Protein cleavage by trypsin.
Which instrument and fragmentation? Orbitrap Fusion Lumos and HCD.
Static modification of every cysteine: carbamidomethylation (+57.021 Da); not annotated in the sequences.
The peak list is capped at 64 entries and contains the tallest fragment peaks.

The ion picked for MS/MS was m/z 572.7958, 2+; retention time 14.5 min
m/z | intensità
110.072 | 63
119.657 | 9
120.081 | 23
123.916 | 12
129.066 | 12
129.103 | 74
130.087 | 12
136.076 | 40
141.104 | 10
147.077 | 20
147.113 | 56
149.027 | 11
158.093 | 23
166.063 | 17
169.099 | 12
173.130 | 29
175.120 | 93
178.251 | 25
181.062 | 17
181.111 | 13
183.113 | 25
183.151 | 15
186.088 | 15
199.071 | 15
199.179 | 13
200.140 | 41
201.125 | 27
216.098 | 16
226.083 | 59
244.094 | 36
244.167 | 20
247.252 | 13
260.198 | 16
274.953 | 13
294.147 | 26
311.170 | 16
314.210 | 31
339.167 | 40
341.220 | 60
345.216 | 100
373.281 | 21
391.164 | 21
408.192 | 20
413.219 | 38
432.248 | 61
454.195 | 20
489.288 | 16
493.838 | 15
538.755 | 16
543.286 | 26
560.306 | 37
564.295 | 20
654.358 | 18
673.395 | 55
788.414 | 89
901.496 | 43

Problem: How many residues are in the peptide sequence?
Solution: It contains 10 residues.

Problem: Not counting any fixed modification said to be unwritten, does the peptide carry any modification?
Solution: No, there is none to report.

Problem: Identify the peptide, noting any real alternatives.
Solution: ENLDLQSPTK [99%]

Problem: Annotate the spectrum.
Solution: [(129.103, "y1-H2O"), (130.087, "y1-NH3"), (147.113, "y1"), (216.098, "a2"), (226.083, "b2-H2O"), (244.094, "b2"), (339.167, "b3-H2O"), (345.216, "y3"), (432.248, "y4"), (454.195, "b4-H2O"), (543.286, "y5-NH3"), (560.306, "y5"), (564.295, "prec-NH3(2+)"), (673.395, "y6"), (788.414, "y7"), (901.496, "y8")]

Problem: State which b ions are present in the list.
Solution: b2.

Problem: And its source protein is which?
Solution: B-cell lymphoma 6 protein (BCL6, P41182), residues 421 to 430.

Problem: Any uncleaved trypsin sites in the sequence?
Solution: No.